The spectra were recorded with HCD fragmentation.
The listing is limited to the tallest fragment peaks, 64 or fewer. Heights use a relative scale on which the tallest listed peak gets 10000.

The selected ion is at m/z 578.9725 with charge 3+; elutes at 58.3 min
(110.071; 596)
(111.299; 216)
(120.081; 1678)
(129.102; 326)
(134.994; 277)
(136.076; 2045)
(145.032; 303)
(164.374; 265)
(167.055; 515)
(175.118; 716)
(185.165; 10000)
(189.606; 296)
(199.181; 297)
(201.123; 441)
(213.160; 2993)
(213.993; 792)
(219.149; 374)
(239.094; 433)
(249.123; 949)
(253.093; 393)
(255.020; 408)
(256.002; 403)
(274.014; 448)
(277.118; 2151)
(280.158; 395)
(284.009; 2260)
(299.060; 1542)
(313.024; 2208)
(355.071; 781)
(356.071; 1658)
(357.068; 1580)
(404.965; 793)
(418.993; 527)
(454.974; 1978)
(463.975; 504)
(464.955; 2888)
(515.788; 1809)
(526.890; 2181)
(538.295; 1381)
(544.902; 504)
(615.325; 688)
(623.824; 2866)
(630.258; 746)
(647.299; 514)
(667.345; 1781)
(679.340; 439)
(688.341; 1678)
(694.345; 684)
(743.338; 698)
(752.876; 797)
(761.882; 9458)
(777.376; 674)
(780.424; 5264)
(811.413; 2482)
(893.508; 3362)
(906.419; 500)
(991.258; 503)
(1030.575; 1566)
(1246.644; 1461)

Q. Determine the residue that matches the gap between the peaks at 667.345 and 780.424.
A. For a gap of 113.079, the match is leucine or isoleucine (L/I), with residue mass 113.084.

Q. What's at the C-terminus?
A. Arginine (R)

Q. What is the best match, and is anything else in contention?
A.
* IVFETDHILESLYR, probability 0.99

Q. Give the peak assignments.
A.
110.071: immonium H
120.081: immonium F
136.076: immonium Y
175.118: y1+
185.165: a2+
201.123: SL internal
213.160: b2+
249.123: FE-CO internal
253.093: DH internal
277.118: FE internal
515.788: y8++
538.295: y4+
623.824: y10++
667.345: y5+
679.340: y11-H2O++
688.341: y11++
752.876: y12-H2O++
761.882: y12++
780.424: y6+
811.413: y13++
893.508: y7+
1030.575: y8+
1246.644: y10+

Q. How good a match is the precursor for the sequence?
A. Calculated m/z: 578.9736; error: -1.8 ppm.

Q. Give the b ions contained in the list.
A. b2.